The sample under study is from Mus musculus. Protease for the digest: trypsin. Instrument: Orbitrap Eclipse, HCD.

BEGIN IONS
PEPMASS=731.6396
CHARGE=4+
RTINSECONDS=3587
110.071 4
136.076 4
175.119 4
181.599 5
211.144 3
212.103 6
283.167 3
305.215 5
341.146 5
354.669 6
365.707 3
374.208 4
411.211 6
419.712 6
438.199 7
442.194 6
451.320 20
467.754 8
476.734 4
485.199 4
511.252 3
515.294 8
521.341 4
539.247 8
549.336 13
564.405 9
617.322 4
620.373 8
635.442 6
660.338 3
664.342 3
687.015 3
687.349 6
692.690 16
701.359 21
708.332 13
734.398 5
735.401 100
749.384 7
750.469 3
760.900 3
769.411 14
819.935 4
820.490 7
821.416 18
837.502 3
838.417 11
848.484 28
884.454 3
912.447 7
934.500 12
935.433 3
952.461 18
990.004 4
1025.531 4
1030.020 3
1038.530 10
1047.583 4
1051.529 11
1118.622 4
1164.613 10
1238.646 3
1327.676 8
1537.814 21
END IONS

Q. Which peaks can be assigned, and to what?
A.
175.119	y(1) +R
515.294	y(5)
701.359	y(7) +GE
838.417	y(8) +H
419.712	y(8)²⁺
952.461	y(9) +N
476.734	y(9)²⁺
1051.529	y(10) +V
1164.613	y(11) +L
1327.676	y(12) +Y
664.342	y(12)²⁺
1537.814	y(14) +PL
769.411	y(14)²⁺
819.935	y(15)²⁺ +T
884.454	y(16)²⁺ +E
990.004	y(18)²⁺ +PN
660.338	y(18)³⁺
1038.530	y(19)²⁺ +P
692.690	y(19)³⁺
549.336	b(2) +[TMTpro]-PF
620.373	b(3) +A
735.401	b(4) +D
848.484	b(5) +I
935.433	y(9)-NH3
760.900	y(14)-NH3²⁺
1030.020	y(19)-NH3²⁺
521.341	a(2)
820.490	a(5)
211.144	internal IP
212.103	internal PN
341.146	internal PNE
374.208	internal PLY
438.199	internal PPNE
442.194	internal PNET
539.247	internal PPNET
110.071	immonium H
136.076	immonium Y
305.215	cleaved tag

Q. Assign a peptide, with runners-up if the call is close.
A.
1. [TMTpro]-PFADIPPNETPLYLVNHGESGPVR - 99%

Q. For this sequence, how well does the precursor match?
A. The calculated m/z is 731.6373, so the error is +3.2 ppm.

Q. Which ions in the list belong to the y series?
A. y1, y5, y7, y8, y9, y10, y11, y12, y14, y15, y16, y18 and y19.

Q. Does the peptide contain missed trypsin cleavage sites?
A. None.